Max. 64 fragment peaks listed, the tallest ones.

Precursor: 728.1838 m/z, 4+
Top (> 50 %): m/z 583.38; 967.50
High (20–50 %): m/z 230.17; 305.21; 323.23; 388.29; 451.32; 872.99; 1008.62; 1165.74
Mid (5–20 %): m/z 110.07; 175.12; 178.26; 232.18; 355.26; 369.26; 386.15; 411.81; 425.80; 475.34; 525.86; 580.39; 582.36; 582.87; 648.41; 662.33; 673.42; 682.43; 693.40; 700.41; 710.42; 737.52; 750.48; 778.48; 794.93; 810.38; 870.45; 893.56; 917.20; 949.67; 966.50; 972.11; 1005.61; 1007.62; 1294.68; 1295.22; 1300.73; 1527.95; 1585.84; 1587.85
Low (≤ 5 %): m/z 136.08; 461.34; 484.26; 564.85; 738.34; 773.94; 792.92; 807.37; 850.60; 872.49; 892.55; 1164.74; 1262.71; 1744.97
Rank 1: [+304.2071]-K[+304.2071]LVTDPTFK[+304.2071]PC[+57.0215]QMK[+304.2071]
How sure: almost certain, 99%
Modified residues: a TMTpro tag on the N-terminus, a TMTpro tag on K1, a TMTpro tag on K9, carbamidomethylation on C11 and a TMTpro tag on K14
Molecular formula: C107[13C]28H225N23[15N]8O33S2
Theoretical neutral mass: 2908.7025 Da
Intensity explained: 60%
Bonds covered: 12 of 13
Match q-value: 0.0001
Protein's organism: Mus musculus
Measured neutral mass: 2908.706 Da
Ion assignments:
* 451.32 = y1
* 582.36 = y2
* 710.42 = y3
* 870.45 = y4
* 967.50 = y5
* 484.26 = y5^2+
* 700.41 = y6^2+
* 773.94 = y7^2+
* 1744.97 = y9
* 872.99 = y9^2+
* 737.52 = b1
* 369.26 = b1^2+
* 850.60 = b2
* 425.80 = b2^2+
* 949.67 = b3
* 475.34 = b3^2+
* 525.86 = b4^2+
* 1165.74 = b5
* 583.38 = b5^2+
* 682.43 = b7^2+
* 972.11 = b9^2+
* 648.41 = b9^3+
* 693.40 = y3-NH3
* 673.42 = b7-H2O^2+
* 386.15 = internal PC[+57.0215]Q
* 778.48 = internal PTFK[+304.2071]
* 305.21 = whole tag

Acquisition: In terms of species, the sample is from Mus musculus. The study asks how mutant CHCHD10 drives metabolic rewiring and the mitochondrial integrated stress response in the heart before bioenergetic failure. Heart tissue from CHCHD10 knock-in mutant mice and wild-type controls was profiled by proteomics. For digestion, trypsin was used. Setup: Orbitrap Fusion Lumos, HCD.